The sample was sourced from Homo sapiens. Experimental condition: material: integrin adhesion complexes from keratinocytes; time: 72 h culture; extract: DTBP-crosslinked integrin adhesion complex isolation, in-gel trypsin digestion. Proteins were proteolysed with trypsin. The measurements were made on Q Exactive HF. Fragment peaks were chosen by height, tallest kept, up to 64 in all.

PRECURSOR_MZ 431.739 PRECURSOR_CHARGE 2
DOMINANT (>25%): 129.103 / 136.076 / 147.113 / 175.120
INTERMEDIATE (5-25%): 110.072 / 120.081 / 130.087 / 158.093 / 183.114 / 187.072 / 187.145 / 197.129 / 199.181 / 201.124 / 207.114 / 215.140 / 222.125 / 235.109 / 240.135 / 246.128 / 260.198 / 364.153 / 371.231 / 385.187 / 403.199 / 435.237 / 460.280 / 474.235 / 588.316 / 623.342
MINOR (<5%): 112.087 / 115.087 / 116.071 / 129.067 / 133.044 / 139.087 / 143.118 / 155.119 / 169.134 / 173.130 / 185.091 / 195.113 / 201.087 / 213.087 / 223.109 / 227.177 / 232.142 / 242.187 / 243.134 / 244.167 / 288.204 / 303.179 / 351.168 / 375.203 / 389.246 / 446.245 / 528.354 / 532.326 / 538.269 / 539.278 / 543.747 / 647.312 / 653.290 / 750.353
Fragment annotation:
  129.103 y1-H2O
  130.087 y1-NH3
  136.076 imm(Y)
  147.113 y1
  222.125 b2-H2O
  223.109 b2-NH3
  240.135 b2
  242.187 y2-H2O
  260.198 y2
  364.153 internal YAE
  371.231 y3-H2O
  375.203 a3
  385.187 b3-H2O
  403.199 b3
  446.245 a4
  460.280 y4
  474.235 b4
  623.342 y5
Candidate: [Gln->pyro-Glu]-QKYAELK (0.99)
PTMs: cyclisation to pyroglutamate on the N-terminus; Protein's organism: Homo sapiens; Precursor neutral mass: 861.463 Da; Order taken from the database: Q1-K2